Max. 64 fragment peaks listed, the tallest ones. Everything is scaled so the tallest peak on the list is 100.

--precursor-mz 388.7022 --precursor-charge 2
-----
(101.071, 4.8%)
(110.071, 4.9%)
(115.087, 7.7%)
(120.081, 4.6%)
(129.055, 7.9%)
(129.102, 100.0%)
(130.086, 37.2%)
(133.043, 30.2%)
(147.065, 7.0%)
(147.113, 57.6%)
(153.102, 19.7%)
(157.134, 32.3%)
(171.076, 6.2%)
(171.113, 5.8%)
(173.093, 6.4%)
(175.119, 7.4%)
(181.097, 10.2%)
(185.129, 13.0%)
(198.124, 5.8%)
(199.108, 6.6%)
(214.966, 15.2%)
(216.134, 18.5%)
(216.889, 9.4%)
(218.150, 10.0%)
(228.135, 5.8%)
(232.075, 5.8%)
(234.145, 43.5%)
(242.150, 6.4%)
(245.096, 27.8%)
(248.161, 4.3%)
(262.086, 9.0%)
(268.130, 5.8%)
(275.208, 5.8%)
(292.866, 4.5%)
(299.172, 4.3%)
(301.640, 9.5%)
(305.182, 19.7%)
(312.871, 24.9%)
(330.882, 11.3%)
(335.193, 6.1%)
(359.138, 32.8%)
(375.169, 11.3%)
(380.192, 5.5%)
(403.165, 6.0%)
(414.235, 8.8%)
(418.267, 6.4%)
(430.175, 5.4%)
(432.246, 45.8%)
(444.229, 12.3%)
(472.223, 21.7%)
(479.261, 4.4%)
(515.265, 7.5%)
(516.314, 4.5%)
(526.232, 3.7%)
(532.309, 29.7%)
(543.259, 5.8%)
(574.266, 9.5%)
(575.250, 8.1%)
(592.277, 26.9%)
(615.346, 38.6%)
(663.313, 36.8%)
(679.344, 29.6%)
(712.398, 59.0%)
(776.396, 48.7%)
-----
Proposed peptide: PM[Oxidation]NLASK (98%)
Mods: oxidation on M2
Elemental formula: C32H57N9O11S
Mass error: +0.0 ppm
Backbone bonds with an ion: 6 of 6
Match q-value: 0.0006
Source protein: Alpha-2-antiplasmin isoform X1 (serpinf2.L, A0A1L8HD88)
Precursor neutral mass: 775.390 Da
Fragment annotation:
ion	m/z
y1-H2O	129.102
y1-NH3	130.086
y1	147.113
b2-CH4SO	181.097
y2-H2O	216.134
y2	234.145
b2	245.096
internal-NLA	299.172
y3	305.182
b3	359.138
internal-M[Oxidation]NL	375.169
prec-NH3^2+	380.192
y4	418.267
a4	444.229
b4	472.223
b5-CH4SO	479.261
a5	515.265
b5-NH3	526.232
y5	532.309
b5	543.259
y6-CH4SO	615.346
y6	679.344
prec	776.396

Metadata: The sample derives from Xenopus laevis. The study characterises the protein composition of calvaria (frontoparietal) bone from metamorphic Xenopus laevis tadpoles, to compare variation between sister proteins produced by gene duplication. Bone matrix proteins were extracted sequentially with guanidine (E1) and then EDTA (E2) and analysed by shotgun proteomics. The sample: material: calvaria bone (frontoparietal); time: stage NF60 (metamorphic tadpole). The sample was digested using trypsin. The instrument was Q Exactive HF-X. Note that fragments of known charge are reported as if singly charged.